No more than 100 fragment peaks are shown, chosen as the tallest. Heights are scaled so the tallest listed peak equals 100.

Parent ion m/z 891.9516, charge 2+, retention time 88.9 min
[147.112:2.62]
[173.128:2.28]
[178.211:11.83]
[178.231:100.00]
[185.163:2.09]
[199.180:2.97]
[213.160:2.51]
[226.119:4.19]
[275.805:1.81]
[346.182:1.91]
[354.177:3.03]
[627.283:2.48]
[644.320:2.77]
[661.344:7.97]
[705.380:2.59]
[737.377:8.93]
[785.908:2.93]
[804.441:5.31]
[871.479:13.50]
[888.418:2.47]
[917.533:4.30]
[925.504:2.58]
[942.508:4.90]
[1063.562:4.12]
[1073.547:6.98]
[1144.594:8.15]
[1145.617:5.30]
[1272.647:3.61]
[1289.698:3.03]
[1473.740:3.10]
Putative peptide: AVDPQQAMAPIPAFGGGR (0.90)
Mods: none
Monoisotopic mass: 1781.8883 Da
Precursor error: +0.2 ppm
Backbone bonds with an ion: 7 of 17
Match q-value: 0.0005
Protein match: Small ribosomal subunit protein eS17z (RPS17A, P49205)
Position in protein: 119-136
Taxon: Arabidopsis thaliana
Cleavage: one end was not made by the enzyme
Order taken from the database: A1-Q5, P10-I11, P12-F14, G15-R18
Peak annotations:
346.182 y4
354.177 PQQ internal
644.320 y7-NH3
661.344 y7
871.479 y9
925.504 y10-NH3
942.508 y10
1073.547 y11
1144.594 y12
1272.647 y13

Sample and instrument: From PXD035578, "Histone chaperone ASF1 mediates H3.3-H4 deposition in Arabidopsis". The specimen is from Arabidopsis thaliana. The sample: strain: Col-0; method: IP-MS, 140 min gradient, Orbitrap. Digest: trypsin. Peptides were fragmented with HCD.